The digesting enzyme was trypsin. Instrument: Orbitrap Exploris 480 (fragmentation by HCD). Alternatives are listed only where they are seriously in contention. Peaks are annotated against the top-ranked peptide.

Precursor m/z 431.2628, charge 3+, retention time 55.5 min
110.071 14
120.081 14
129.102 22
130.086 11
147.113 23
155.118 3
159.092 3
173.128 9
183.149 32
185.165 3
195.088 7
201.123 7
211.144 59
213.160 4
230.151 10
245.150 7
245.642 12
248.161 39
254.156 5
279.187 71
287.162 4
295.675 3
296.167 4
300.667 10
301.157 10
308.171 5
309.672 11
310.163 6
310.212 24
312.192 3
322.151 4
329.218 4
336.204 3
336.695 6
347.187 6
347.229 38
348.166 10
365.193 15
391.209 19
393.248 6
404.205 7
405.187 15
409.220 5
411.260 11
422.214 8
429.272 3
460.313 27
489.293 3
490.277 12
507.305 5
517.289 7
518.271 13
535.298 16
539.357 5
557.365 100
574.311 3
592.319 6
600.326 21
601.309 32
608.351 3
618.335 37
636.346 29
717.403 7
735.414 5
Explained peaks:
110.071: immonium H
129.102: y1-H2O+
130.086: y1-NH3+
147.113: y1+
173.128: int(TV-CO)
183.149: int(PL-CO)
185.165: int(LV-CO)
195.088: int(HG)
201.123: int(TV)
211.144: int(PL)
213.160: int(LV)
230.151: y2-H2O+
248.161: y2+
279.187: y5++
308.171: int(HGL)
309.672: b6-H2O++
310.163: b6-NH3++
310.212: int(VPL)
329.218: y3-H2O+
347.229: y3+
348.166: b3-NH3+
365.193: b3+
404.205: b4-H2O+
405.187: b4-NH3+
409.220: int(HGLT)
411.260: int(LTVP)
422.214: b4+
460.313: y4+
507.305: a5+
517.289: b5-H2O+
518.271: b5-NH3+
535.298: b5+
539.357: y5-H2O+
557.365: y5+
608.351: a6+
618.335: b6-H2O+
636.346: b6+
717.403: b7-H2O+
735.414: b7+
Ranking:
* QVHGLTVPLVTK (prob. 99%)
Modified residues: none
Molecular formula: C59H102N16O16
Monoisotopic mass: 1290.7660 Da
Intensity explained: 78%
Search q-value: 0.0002
Residues the ladder does not order: Q1-H3